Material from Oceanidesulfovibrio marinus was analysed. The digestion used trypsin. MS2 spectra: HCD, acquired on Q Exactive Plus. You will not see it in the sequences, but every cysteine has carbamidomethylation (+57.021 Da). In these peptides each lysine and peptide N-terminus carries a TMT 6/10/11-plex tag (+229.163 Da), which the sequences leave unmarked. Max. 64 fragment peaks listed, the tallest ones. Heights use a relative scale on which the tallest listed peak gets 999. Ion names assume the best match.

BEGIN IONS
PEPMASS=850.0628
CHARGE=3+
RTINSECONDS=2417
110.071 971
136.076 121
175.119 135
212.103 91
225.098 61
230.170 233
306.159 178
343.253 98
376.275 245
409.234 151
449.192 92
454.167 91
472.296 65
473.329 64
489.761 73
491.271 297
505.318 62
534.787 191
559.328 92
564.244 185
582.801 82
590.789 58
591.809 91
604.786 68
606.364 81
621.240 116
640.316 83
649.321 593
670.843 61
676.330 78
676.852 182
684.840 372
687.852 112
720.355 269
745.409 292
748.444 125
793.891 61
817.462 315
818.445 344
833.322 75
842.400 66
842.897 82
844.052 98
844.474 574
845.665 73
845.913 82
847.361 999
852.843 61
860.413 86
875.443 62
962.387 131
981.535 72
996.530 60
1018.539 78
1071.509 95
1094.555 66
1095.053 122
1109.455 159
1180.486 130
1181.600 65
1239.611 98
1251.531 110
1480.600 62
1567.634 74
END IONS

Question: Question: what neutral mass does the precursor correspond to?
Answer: 2547.167 Da; that is (m/z − 1.00728) times 3.

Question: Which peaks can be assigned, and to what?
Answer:
175.119 → y1
306.159 → y2
564.244 → y4
847.361 → y7
962.387 → y8
1109.455 → y9
1180.486 → y10
1251.531 → y11
1480.600 → y13
1567.634 → y14
852.843 → y15(2+)
343.253 → b1
472.296 → b2
559.328 → b3
745.409 → b4
844.474 → b5
981.535 → b6
491.271 → b6(2+)
534.787 → b7(2+)
591.809 → b8(2+)
649.321 → b9(2+)
684.840 → b10(2+)
720.355 → b11(2+)
793.891 → b12(2+)
582.801 → b8-18(2+)
640.316 → b9-18(2+)
676.330 → b10-17(2+)
842.400 → b13-18(2+)
842.897 → b13-17(2+)
844.052 → p-18(3+)
225.098 → HS internal
454.167 → HSND internal
110.071 → imm H
230.170 → intact tag

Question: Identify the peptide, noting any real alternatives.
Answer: IESWVHSNDAAFDPADEEMR (confident)

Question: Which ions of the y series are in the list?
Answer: y1, y2, y4, y7, y8, y9, y10, y11, y13, y14 and y15.